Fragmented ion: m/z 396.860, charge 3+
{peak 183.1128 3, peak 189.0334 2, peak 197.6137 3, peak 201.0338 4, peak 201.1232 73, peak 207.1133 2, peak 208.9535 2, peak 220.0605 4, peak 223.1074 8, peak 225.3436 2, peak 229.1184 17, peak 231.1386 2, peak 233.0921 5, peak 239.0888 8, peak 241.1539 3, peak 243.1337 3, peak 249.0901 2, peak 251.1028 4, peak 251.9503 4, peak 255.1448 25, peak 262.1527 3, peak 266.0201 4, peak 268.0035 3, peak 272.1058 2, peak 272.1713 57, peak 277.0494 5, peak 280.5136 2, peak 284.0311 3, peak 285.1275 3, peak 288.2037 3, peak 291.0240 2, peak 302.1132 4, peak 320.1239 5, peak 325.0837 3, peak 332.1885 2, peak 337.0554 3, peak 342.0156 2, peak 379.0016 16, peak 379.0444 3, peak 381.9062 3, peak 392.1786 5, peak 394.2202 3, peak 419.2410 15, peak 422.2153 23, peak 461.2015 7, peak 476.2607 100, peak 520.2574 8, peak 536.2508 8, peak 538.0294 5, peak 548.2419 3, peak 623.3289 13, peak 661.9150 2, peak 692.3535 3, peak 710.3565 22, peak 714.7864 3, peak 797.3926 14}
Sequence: DIYSSFGFPR
How sure: 0.99
Modified residues: none
Calculated mass: 1187.5611 Da
Intensity explained: 69%
Cleavages seen: 7 of 9
Order taken from the database: D1-I2, P9-R10
Peak assignments:
- y2, 272.1713
- y3, 419.2410
- y4, 476.2607
- y5, 623.3289
- y6, 710.3565
- y7, 797.3926
- b2, 229.1184
- b3, 392.1786
- y2-17, 255.1448
- y6-18, 692.3535
- b4-18, 461.2015
- a2, 201.1232
- int YS-28, 223.1074
- int YS-18, 233.0921
- int YS, 251.1028

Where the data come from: Organism of origin: Homo sapiens. Sample conditions: material: exosomes (extracellular vesicles) from AML blasts; clinical group: acute myeloid leukemia; method: LC-MS/MS, Q Exactive. Protease for the digest: trypsin. The method of fragmentation was HCD.